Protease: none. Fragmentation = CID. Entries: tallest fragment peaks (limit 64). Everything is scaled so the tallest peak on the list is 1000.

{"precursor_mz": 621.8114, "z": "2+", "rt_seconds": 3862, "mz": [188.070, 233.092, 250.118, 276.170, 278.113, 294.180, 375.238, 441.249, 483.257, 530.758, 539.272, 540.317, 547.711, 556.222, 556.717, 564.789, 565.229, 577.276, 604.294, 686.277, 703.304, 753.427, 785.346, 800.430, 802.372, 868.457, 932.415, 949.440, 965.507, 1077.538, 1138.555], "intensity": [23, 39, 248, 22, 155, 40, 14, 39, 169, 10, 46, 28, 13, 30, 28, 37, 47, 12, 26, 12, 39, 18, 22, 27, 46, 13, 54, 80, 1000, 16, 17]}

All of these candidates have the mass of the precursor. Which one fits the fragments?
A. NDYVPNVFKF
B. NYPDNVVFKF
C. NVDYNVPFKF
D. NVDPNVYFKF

The peptide is NYPDNVVFKF (B).

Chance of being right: 0.99
Labelled peaks: 250.12 -> a2, 276.17 -> y2-H2O, 278.11 -> b2, 294.18 -> y2, 375.24 -> int VFK, 441.25 -> y3, 483.26 -> y8++, 530.76 -> b9-NH3++, 539.27 -> b9++, 540.32 -> y4, 564.79 -> y9++, 686.28 -> b6-NH3, 703.30 -> b6, 753.43 -> y6, 785.35 -> b7-NH3, 802.37 -> b7, 868.46 -> y7, 932.42 -> b8-NH3, 949.44 -> b8, 965.51 -> y8, 1077.54 -> b9